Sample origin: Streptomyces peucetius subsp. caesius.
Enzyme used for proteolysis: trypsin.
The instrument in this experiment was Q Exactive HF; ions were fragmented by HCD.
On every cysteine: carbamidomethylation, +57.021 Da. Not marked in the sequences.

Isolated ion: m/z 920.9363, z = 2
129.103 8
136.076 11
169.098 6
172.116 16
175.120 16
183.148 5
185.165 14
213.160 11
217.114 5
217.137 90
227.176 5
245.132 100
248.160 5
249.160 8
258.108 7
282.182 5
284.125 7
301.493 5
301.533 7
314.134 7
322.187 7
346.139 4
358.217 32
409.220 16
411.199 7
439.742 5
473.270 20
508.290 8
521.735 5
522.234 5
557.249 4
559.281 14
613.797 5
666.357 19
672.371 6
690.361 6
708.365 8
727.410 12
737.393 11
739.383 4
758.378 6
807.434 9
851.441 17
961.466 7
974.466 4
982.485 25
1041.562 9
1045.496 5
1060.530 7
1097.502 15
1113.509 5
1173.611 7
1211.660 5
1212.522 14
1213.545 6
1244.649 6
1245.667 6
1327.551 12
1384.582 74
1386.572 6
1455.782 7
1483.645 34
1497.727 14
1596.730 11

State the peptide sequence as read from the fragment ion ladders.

The 2+ precursor at m/z 920.9363 corresponds to a neutral mass of 1839.858 Da.

Series: y; read from: C-terminus; start: water plus a proton (19.018):
y1 175.120: +156.102 = R
y2 322.187: +147.067 = F
y3 409.220: +87.033 = S
y4 508.290: +99.070 = V
y6 666.357: +158.067 = possibly A + S, or G + T (order not shown)
y7 737.393: +71.036 = A
y8 851.441: +114.048 = N
y9 982.485: +131.044 = M
y10 1097.502: +115.017 = D
y11 1212.522: +115.020 = D
y12 1327.551: +115.029 = D
y13 1384.582: +57.031 = G
y14 1483.645: +99.063 = V
y15 1596.730: +113.085 = L/I
Gap from the last y ion to MH+: 244.14 = possibly F + P, or L/I + M (order not shown)

b ladder (N-terminus first), start = proton (1.007):
b2 245.132: +244.125 = possibly F + P, or L/I + M (order not shown)
b3 358.217: +113.085 = L/I

Sequence with mass gaps: [244.125]LVGDDDMNA[158.067]VSFR. L is written for L/I.

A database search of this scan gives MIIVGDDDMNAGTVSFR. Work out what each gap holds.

244.125 = MI (calculated 244.125)
158.067 = GT (calculated 158.069)
The whole peptide comes to 1839.850 Da, against 1839.858 measured.

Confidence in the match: confident
Peak annotations: y1 at 175.12, int. IV-CO at 185.17, int. IV at 213.16, a2 at 217.14, int. II at 227.18, b2 at 245.13, y2 at 322.19, b3 at 358.22, y3 at 409.22, y4 at 508.29, y6 at 666.36, y7 at 737.39, y8 at 851.44, y9 at 982.49, y10 at 1097.50, y11 at 1212.52, y12 at 1327.55, y13 at 1384.58, y14 at 1483.65, y15 at 1596.73